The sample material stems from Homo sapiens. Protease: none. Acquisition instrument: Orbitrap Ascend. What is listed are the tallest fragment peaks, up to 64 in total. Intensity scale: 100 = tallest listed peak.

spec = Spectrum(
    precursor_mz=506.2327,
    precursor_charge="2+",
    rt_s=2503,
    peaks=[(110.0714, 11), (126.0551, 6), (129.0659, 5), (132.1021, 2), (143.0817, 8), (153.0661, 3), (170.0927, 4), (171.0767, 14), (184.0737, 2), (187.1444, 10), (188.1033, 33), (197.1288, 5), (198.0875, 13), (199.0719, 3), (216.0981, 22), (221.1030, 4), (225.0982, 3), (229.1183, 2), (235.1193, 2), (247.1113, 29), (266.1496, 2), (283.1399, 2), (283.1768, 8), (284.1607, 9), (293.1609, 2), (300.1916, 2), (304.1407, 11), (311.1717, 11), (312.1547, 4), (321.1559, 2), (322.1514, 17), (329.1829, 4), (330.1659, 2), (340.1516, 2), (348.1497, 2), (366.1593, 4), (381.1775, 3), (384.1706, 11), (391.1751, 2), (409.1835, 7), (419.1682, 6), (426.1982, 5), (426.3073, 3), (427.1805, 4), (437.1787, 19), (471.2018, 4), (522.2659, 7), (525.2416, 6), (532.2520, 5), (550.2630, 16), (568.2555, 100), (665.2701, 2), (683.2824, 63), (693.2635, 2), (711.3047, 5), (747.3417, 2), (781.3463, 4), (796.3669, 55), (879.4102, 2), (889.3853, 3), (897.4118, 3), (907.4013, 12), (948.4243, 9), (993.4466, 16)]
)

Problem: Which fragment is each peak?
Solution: 110.0714 immonium H; 188.1033 a(2)+; 198.0875 b(2)-H2O+; 199.0719 b(2)-NH3+; 216.0981 b(2)+; 225.0982 SH internal; 229.1183 ID internal; 235.1193 HP internal; 247.1113 y(2)+; 304.1407 PSH-H2O internal; 311.1717 b(3)-H2O+; 312.1547 b(3)-NH3+; 322.1514 PSH internal; 329.1829 b(3)+; 330.1659 TID internal; 366.1593 y(3)-H2O+; 384.1706 y(3)+; 426.1982 b(4)-H2O+; 427.1805 b(4)-NH3+; 437.1787 DPSH internal; 471.2018 y(4)+; 568.2555 y(5)+; 665.2701 y(6)-H2O+; 683.2824 y(6)+; 747.3417 b(7)-H2O+; 796.3669 y(7)+; 879.4102 y(8)-H2O+; 897.4118 y(8)+

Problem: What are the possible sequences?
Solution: NTIDPSHPM
Confidence: firm

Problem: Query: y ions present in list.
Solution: y2, y3, y4, y5, y6, y7 and y8.